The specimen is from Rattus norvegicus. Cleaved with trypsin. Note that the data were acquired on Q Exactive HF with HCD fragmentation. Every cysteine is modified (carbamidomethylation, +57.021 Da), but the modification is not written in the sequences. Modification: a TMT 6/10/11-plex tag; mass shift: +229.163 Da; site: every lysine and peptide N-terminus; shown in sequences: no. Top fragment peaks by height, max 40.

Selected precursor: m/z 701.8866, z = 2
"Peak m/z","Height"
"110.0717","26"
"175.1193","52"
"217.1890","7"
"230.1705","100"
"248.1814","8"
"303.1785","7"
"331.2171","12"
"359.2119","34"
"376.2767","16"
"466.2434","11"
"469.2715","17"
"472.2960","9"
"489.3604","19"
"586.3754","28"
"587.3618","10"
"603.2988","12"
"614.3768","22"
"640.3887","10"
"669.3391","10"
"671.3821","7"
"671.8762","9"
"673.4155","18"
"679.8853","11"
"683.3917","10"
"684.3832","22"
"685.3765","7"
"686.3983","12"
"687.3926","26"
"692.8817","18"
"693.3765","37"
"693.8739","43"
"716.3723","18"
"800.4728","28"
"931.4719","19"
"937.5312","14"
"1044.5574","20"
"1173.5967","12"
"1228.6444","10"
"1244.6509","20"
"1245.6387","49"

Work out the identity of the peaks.
immonium H: 110.07
y1: 175.12
whole tag: 230.17
y2: 303.18
a1: 331.22
b1: 359.21
y3: 466.24
b6(2+): 469.27
b2: 472.30
y4: 603.30
b4: 687.39
precursor-H2O(2+): 692.88
precursor-NH3(2+): 693.38
precursor-NH3(2+) 13C: 693.87
y5: 716.37
b5: 800.47
y7: 931.47
b6: 937.53
y8: 1044.56
b8: 1228.64

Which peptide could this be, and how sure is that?
* EITNIHYQR (near certain, 99%)

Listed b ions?
b1, b2, b4, b5, b6 and b8.

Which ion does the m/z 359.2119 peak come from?
The m/z 359.2119 peak is b1, meaning the first residue (E), charge 1+.

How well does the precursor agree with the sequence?
The computed m/z is 701.8857; the error is therefore +1.3 ppm.